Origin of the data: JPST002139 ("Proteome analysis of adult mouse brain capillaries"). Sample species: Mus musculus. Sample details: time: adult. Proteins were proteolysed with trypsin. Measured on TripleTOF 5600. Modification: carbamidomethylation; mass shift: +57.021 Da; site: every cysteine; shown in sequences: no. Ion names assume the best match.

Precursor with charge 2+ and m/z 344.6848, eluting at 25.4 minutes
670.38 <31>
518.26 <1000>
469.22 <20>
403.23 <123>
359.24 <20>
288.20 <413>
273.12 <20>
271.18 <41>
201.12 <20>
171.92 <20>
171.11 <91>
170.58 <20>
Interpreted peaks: [(403.23, "y_4"), (518.26, "y_5 +D"), (171.11, "b_2 +LG")]
Proposed peptide: LGDQAGK
Match confidence: moderate
Could also be: none